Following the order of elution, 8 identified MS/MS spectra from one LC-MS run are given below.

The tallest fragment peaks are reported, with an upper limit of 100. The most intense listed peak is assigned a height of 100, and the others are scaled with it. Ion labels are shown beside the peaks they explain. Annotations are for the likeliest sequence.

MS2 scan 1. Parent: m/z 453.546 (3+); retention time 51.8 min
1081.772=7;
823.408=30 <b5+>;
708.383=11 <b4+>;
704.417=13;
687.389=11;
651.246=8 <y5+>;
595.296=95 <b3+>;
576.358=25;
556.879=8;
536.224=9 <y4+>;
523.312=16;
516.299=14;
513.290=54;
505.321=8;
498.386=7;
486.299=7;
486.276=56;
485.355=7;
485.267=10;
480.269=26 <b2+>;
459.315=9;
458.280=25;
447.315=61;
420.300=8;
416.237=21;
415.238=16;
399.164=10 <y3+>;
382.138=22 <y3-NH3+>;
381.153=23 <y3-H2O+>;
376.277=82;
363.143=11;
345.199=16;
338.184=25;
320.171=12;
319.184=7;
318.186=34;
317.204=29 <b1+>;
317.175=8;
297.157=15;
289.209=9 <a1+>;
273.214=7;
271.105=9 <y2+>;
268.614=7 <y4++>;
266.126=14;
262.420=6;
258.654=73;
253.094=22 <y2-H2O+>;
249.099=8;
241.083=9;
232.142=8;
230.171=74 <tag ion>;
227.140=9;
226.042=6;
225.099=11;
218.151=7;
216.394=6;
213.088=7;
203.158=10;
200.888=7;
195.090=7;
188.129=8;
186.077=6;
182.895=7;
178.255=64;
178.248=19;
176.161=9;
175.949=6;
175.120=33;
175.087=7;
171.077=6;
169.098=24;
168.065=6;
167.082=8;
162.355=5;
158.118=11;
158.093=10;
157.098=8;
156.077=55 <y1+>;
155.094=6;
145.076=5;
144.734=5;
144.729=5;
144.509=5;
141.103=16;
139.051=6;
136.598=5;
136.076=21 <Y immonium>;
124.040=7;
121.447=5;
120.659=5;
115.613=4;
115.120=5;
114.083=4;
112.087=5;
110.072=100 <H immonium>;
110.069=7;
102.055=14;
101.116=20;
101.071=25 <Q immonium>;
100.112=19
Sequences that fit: {"[+229.1629]-SYDLDHQDH": "almost certain, 99%"}
Modifications: a TMT 6/10/11-plex tag on the N-terminus
Cleavages seen: 8 of 8
Cleavage: one end was not made by the enzyme

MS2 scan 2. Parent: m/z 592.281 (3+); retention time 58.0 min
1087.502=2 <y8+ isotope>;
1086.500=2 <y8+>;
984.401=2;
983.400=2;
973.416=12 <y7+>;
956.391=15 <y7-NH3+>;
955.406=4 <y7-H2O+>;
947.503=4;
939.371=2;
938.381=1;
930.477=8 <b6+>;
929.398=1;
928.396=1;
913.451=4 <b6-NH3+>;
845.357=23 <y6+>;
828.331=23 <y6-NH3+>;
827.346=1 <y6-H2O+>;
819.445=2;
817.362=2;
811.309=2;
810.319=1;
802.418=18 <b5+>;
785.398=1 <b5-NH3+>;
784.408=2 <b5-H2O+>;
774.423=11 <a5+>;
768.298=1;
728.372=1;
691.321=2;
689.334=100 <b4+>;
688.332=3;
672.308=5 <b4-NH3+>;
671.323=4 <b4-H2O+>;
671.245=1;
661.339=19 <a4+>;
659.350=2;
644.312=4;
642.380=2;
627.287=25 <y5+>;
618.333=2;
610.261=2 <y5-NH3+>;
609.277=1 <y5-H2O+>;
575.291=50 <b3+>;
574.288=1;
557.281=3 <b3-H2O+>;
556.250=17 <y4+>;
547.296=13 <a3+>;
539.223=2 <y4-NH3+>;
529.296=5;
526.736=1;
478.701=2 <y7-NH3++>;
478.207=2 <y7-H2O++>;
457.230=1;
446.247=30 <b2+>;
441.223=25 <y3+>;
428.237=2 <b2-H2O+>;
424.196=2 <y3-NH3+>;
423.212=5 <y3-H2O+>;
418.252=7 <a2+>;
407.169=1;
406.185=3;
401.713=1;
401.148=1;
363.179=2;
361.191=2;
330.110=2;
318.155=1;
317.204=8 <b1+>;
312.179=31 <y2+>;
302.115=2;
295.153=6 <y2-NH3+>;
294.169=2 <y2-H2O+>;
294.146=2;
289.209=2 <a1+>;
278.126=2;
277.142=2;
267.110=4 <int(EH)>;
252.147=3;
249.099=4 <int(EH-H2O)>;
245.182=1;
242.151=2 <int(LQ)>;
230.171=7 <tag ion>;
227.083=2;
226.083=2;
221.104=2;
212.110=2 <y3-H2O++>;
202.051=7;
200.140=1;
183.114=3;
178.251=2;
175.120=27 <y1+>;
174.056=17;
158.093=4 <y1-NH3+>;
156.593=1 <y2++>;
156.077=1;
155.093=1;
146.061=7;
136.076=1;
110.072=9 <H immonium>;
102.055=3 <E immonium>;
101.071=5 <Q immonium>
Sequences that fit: {"[+229.1629]-SEENLQW[+31.9898]ADEHR": "highly likely, 90%"}
Modifications: a TMT 6/10/11-plex tag on the N-terminus and dioxidation on W7
Cleavages seen: 11 of 11

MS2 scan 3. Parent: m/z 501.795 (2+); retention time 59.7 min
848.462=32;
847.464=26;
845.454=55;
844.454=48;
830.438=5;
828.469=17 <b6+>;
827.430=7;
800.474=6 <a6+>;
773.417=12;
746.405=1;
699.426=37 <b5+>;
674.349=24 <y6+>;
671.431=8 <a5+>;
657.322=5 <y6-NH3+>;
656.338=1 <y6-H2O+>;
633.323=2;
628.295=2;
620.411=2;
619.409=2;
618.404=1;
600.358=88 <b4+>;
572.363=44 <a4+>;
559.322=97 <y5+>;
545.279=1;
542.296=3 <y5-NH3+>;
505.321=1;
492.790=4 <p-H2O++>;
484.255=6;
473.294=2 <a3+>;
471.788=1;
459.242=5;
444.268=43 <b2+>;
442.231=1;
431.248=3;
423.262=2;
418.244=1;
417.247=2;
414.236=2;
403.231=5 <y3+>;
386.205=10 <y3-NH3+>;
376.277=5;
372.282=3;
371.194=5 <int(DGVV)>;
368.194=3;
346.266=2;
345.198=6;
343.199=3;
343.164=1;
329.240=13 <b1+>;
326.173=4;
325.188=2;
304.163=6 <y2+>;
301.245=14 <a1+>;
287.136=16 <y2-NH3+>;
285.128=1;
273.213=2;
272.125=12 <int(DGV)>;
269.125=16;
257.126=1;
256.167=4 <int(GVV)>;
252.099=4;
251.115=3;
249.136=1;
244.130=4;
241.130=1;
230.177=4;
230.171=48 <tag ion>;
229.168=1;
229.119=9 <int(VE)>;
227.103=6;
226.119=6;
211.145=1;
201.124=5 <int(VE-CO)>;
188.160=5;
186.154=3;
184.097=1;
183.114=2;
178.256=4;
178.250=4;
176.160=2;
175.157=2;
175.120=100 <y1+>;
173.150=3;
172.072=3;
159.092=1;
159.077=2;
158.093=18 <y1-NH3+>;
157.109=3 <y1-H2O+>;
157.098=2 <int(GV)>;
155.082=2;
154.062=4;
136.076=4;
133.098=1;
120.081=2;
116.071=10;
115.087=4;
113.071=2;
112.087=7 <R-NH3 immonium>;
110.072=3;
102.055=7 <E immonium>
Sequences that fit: {"[+229.1629]-VDGVVER": "highly likely, 95%"}
Modifications: a TMT 6/10/11-plex tag on the N-terminus
Cleavages seen: 5 of 6
Cleavage: one end was not made by the enzyme

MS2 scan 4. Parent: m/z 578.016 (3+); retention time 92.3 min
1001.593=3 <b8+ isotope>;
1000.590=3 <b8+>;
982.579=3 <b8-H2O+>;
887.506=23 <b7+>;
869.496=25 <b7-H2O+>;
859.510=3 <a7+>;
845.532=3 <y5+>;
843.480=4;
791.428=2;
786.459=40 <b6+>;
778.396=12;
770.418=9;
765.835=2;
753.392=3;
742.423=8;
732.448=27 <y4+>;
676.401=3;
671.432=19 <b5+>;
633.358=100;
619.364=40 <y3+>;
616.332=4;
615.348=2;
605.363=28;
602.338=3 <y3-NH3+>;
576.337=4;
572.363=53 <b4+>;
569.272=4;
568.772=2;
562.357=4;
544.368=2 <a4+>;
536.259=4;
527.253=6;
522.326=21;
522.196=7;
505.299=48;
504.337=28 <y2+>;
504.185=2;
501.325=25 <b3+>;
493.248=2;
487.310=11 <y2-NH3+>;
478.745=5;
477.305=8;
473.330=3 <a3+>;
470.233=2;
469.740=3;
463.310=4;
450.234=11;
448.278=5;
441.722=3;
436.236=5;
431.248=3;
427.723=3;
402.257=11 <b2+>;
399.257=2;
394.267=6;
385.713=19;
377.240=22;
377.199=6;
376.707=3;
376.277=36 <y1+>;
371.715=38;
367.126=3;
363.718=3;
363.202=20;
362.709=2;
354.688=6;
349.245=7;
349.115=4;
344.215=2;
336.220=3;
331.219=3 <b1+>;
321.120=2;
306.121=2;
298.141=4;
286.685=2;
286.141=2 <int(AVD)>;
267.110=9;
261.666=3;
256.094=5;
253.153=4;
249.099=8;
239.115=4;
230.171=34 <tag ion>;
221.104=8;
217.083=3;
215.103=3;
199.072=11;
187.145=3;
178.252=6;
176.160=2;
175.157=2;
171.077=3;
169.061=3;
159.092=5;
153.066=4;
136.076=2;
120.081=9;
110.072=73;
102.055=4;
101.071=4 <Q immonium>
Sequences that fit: {"[+229.1629]-TAVAVDTIIN[+0.9840]QK[+229.1629]": "almost certain, 98%"}
Modifications: a TMT 6/10/11-plex tag on the N-terminus, deamidation on N10 and a TMT 6/10/11-plex tag on K12
Cleavages seen: 11 of 11

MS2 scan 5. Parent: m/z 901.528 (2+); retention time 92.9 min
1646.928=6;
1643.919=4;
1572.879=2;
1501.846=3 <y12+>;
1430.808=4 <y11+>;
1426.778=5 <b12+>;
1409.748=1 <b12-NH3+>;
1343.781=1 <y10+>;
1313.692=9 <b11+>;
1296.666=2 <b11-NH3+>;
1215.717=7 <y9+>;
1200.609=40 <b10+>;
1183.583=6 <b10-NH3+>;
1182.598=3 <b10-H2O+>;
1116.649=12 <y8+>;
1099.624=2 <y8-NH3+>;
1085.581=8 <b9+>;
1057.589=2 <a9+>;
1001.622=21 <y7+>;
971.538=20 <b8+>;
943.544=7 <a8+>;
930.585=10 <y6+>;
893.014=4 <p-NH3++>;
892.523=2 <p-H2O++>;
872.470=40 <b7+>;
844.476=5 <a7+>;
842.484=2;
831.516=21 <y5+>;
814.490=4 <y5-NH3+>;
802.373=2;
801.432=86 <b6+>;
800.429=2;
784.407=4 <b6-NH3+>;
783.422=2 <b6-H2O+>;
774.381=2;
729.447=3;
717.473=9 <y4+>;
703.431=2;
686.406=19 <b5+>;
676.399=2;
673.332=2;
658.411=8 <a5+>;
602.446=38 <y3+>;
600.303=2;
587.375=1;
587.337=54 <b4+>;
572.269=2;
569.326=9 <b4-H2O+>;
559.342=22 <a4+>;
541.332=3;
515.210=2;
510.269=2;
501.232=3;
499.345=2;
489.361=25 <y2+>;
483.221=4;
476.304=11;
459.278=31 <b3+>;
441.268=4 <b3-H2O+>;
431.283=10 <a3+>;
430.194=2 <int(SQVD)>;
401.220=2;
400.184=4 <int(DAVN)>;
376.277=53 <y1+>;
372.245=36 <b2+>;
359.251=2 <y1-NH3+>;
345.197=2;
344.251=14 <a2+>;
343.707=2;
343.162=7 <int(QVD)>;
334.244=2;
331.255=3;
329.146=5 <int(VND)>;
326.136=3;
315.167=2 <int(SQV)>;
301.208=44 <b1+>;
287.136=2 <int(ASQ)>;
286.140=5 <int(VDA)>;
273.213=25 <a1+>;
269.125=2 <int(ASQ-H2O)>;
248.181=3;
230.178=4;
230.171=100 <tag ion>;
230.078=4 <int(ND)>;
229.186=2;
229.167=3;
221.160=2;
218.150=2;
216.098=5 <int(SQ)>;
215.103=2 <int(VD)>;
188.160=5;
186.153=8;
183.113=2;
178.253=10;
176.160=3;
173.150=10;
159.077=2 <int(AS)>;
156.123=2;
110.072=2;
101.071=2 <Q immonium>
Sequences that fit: {"[+229.1629]-AASQVDAVNDLLK[+229.1629]": "almost certain, 99%"}
Modifications: a TMT 6/10/11-plex tag on the N-terminus and a TMT 6/10/11-plex tag on K13
Cleavages seen: 12 of 12
Cleavage: one end was not made by the enzyme

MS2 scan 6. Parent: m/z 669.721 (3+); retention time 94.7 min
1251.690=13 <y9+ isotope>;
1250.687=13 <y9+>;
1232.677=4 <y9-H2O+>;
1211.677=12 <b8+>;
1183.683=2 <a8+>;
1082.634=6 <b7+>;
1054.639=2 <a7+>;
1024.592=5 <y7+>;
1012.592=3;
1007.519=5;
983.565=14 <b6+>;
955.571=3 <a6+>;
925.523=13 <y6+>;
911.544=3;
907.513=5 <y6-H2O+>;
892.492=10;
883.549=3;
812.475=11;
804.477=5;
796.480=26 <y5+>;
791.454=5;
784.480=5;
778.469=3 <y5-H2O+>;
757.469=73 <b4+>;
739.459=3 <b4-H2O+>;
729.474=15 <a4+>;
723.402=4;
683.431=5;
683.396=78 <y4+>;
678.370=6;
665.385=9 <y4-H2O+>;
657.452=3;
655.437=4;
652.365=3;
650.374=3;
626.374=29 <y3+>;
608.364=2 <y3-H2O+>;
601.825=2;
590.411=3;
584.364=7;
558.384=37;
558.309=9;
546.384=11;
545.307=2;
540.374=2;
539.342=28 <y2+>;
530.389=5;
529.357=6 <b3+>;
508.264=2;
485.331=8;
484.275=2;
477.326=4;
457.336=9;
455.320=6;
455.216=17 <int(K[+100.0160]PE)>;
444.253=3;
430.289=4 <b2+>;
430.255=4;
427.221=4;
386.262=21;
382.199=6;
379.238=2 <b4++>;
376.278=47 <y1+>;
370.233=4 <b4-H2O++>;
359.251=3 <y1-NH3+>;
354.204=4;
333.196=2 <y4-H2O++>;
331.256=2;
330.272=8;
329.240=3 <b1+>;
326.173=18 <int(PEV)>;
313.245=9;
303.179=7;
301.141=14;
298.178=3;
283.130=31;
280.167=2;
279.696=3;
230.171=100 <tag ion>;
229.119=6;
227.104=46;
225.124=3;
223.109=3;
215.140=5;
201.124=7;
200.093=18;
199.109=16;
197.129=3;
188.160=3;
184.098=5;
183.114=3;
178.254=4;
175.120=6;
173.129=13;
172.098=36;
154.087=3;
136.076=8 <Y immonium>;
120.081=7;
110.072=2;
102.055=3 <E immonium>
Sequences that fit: {"[+229.1629]-VTVK[+100.0160]PEVELGSYK[+229.1629]": "highly likely, 90%"}
Modifications: a TMT 6/10/11-plex tag on the N-terminus, succinylation on K4 and a TMT 6/10/11-plex tag on K13
Cleavages seen: 11 of 12

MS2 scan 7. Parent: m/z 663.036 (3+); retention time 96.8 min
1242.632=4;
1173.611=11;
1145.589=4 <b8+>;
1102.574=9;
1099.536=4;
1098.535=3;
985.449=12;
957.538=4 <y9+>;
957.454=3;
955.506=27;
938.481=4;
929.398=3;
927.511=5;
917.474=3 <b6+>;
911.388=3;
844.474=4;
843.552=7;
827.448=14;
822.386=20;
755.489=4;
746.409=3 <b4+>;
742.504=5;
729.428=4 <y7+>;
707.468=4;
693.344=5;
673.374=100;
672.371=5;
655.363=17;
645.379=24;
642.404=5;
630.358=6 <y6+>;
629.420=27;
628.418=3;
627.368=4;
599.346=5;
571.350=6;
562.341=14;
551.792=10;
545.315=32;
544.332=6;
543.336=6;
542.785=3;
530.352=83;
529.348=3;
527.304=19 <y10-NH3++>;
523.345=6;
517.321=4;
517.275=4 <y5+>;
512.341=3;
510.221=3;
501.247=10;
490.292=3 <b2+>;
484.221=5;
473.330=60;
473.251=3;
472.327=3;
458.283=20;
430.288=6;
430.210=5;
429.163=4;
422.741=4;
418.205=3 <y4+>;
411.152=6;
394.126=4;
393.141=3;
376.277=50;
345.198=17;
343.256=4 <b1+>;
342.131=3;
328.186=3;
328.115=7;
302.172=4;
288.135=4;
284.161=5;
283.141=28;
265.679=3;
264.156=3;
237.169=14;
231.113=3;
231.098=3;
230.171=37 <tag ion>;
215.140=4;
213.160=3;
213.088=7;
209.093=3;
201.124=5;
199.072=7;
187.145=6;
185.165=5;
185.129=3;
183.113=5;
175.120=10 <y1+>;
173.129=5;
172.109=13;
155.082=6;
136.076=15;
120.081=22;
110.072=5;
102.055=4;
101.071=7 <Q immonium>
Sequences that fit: {"[+229.1629]-LM[+15.9949]QQGNIDLVIVGADR": "highly likely, 90%"}
Modifications: a TMT 6/10/11-plex tag on the N-terminus and oxidation on M2
Cleavages seen: 11 of 15
Cleavage: one end was not made by the enzyme

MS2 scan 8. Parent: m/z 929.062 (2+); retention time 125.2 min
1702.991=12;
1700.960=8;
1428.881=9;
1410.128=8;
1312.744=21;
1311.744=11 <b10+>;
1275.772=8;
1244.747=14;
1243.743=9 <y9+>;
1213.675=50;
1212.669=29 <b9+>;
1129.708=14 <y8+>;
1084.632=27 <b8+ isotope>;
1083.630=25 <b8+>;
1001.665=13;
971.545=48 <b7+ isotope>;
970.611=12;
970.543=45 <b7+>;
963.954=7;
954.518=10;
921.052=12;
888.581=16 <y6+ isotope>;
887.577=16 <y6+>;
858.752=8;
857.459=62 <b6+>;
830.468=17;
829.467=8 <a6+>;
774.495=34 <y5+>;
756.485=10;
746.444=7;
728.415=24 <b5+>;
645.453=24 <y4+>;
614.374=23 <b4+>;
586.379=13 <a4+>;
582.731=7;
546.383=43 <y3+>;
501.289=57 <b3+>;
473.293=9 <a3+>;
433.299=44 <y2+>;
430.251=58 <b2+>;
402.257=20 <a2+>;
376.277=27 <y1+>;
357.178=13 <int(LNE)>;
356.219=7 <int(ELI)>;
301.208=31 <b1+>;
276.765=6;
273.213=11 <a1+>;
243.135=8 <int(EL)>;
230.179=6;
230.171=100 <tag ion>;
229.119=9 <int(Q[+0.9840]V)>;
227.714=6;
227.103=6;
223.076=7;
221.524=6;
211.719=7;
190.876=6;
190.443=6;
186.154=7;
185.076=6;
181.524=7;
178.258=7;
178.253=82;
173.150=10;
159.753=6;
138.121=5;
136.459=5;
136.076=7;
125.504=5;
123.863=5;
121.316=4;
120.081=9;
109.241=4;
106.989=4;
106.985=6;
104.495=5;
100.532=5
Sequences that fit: {"[+229.1629]-AEALNELIQ[+0.9840]VLGK[+229.1629]": "almost certain, 99%"}
Modifications: a TMT 6/10/11-plex tag on the N-terminus, deamidation on Q9 and a TMT 6/10/11-plex tag on K13
Cleavages seen: 12 of 12

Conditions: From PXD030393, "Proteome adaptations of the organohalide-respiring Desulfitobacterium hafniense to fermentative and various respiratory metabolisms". The sample is from Desulfitobacterium hafniense DCB-2. Sample details: strain: DCB-2; material: cells; extract: OFF-Gel peptide fraction; fraction: 01. Peptides were produced with trypsin as the protease. Spectra were recorded on Orbitrap Fusion Lumos using HCD fragmentation.